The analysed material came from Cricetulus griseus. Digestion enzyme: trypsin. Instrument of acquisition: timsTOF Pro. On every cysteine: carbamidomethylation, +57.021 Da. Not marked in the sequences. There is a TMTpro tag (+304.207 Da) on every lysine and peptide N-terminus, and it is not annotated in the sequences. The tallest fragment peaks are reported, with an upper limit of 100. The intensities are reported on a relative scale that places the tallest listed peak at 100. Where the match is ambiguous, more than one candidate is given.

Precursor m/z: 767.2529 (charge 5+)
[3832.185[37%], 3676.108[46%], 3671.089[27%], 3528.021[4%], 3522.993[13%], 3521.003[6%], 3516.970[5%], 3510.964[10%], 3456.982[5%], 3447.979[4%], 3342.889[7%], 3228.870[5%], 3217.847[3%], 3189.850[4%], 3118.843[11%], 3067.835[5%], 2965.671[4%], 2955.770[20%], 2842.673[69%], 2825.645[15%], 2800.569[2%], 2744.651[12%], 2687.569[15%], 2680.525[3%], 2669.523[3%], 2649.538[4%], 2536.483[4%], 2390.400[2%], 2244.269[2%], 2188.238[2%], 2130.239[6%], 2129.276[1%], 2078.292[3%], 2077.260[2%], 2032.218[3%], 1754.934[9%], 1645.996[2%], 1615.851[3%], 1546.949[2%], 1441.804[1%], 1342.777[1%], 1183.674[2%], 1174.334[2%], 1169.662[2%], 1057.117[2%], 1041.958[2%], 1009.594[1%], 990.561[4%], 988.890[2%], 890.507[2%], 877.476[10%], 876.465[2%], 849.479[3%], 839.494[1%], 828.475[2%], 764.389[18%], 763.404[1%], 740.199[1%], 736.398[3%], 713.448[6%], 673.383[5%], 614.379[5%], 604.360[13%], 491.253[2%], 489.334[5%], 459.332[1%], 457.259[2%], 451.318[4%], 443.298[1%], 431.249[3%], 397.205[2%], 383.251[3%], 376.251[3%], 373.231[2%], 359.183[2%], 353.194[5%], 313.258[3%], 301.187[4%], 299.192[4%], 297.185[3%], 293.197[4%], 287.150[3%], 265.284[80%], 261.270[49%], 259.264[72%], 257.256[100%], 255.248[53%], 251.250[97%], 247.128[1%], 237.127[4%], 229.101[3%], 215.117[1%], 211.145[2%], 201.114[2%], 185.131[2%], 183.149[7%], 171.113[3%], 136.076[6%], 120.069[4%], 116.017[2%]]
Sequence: ALDCILPPTRPTDKPLRLPLQDVYK - 99%
Mods: only the fixed ones
Backbone bonds with an ion: 13 of 24
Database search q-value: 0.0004
Measured neutral mass: 3831.228 Da
Cleavage: one end was not made by the enzyme
Residues the ladder does not order: P7-R10, P11-D13, P15-Q21
Fragment ions:
m/z 451.318: y1+
m/z 614.379: y2+
m/z 713.448: y3+
m/z 828.475: y4+
m/z 1645.996: y11+
m/z 2078.292: y12+
m/z 2842.673: y19+
m/z 2955.770: y20+
m/z 3228.870: y22+
m/z 3456.982: y24+
m/z 376.251: b1+
m/z 489.334: b2+
m/z 604.360: b3+
m/z 764.389: b4+
m/z 877.476: b5+
m/z 990.561: b6+
m/z 1441.804: b10+
m/z 1754.934: b13+
m/z 2825.645: y19-NH3+
m/z 2649.538: b18-NH3+
m/z 736.398: a4+
m/z 849.479: a5+
m/z 136.076: Imm-Y